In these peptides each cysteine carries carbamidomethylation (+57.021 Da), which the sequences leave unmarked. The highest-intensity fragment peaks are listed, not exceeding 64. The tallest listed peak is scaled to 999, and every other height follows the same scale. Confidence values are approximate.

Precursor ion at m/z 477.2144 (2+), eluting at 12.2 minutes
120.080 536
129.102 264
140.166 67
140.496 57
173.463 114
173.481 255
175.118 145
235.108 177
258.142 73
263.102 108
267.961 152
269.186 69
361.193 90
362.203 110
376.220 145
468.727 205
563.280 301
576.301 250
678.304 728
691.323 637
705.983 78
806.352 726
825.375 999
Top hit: FDDAETQK
Certainty: 99%
PTMs: none
Calculated monoisotopic mass: 952.4138 Da
Precursor mass error: +0.5 ppm
Explained intensity: 46%
Cleavages seen: 4 of 7
Order not shown by the fragments: A4-E5, T6-K8
Interpreted peaks: 120.080 (imm. F), 129.102 (y1-H2O), 235.108 (a2), 258.142 (y2-NH3), 263.102 (b2), 376.220 (y3), 576.301 (y5), 691.323 (y6), 806.352 (y7)

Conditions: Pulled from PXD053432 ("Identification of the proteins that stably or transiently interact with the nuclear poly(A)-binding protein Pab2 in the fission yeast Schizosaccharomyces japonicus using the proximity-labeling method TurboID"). The material is from Schizosaccharomyces japonicus. Recorded for this sample: material: vegetative cells; genotype: Pab2-TurboID fusion; treatment: bait: Pab2-TurboID proximity labeling; extract: streptavidin enrichment of biotinylated proteins. Proteins were proteolysed with trypsin. Instrument used: Orbitrap Fusion. Fragmentation used: HCD.